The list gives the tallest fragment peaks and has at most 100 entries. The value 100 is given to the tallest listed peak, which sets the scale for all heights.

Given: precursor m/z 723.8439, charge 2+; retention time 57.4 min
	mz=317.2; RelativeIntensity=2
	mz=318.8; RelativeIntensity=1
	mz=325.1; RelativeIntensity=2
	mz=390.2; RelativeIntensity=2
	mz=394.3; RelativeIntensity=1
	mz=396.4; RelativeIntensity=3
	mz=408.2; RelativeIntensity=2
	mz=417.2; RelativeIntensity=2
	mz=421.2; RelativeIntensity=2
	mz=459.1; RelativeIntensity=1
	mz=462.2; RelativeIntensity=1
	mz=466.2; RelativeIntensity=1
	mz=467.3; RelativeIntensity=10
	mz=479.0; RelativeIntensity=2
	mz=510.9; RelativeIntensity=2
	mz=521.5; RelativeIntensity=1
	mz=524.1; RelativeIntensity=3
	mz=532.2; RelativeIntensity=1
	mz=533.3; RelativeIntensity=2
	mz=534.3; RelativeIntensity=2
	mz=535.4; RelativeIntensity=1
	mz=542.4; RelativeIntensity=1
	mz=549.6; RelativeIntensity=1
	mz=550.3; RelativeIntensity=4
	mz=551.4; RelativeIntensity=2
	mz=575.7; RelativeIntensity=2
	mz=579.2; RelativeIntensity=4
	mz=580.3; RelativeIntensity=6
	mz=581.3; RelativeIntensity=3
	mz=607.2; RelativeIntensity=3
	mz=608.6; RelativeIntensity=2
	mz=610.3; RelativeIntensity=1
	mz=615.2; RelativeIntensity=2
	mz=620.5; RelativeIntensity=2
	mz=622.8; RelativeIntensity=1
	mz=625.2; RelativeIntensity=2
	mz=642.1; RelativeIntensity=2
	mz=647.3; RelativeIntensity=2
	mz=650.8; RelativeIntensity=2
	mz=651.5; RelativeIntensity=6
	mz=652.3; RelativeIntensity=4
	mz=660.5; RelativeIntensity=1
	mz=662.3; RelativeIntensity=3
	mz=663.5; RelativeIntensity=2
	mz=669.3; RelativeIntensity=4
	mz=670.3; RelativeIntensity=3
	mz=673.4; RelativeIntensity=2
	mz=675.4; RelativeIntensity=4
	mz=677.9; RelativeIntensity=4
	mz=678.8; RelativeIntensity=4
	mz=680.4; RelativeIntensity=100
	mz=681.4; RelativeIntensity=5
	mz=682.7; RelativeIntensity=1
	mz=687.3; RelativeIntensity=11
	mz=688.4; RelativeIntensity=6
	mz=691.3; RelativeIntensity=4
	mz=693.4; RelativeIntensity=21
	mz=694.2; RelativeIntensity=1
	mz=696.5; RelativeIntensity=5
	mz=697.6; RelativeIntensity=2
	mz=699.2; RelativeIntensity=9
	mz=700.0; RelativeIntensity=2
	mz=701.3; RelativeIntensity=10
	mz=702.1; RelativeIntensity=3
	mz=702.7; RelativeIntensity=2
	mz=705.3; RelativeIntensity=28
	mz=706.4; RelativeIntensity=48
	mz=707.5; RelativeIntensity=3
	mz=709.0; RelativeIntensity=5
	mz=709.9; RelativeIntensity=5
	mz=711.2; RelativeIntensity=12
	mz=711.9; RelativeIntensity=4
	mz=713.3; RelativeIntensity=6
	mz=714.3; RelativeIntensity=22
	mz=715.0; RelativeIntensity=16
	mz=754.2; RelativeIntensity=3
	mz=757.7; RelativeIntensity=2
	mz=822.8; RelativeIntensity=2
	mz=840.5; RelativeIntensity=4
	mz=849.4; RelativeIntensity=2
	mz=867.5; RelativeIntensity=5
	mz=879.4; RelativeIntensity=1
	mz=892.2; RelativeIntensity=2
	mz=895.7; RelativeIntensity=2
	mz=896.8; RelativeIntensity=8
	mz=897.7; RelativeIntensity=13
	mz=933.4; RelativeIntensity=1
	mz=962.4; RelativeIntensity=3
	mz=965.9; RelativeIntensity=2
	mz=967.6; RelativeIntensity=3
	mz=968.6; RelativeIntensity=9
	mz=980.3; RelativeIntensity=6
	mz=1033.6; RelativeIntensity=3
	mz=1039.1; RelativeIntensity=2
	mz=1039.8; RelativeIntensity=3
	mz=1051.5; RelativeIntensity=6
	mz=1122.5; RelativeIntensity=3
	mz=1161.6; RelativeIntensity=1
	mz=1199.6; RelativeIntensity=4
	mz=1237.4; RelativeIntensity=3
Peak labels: y(3) +DGK(+6) at 325.1; y(4) +A at 396.4; y(5) +A at 467.3; y(6) +L at 580.3; y(7) +L at 693.4; y(8) +F at 840.5; y(9) +G at 897.7; y(10) +A at 968.6; y(12) +C(cam)A at 1199.6; b(3) +C(cam)SC(cam) at 408.2; b(4) +A at 479.0; b(5) +A at 550.3; b(6) +G at 607.2; b(7) +F at 754.2; b(8) +L at 867.5; b(9) +L at 980.3; b(10) +A at 1051.5; b(11) +A at 1122.5; b(12) +D at 1237.4; y(7)-H2O at 675.4; b(8)-H2O at 849.4; b(9)-H2O at 962.4; a(6) at 579.2; b(5) M+1 at 551.4; y(6) M+1 at 581.3; y(7) M+1 at 694.2
Top hit: C(cam)SC(cam)AAGFLLAADGK(+6)
Confidence in the match: very high, 99%
Monoisotopic mass: 1445.6739 Da; Precursor mass error: -0.4 ppm; Cleavages seen: 11 of 13; From protein: Fibulin-2 (Fbln2, P37889); Residues: 963-976; Protein's organism: Mus musculus; Neutral mass: 1445.673 Da; Order not shown by the fragments: C1-S2, G13-K14

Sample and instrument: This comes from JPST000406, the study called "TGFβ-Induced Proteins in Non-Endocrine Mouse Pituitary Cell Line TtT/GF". This sample is of Mus musculus origin. The sample: strain: TtT/GF; material: cultured cells; silac mix: vehicle (light) and SB431542 TGFβ receptor I inhibitor (heavy); fraction: fraction 7. Proteolytic enzyme: trypsin. Which instrument? LTQ Orbitrap. MS2 resolution: low (0.5 m/z tolerance).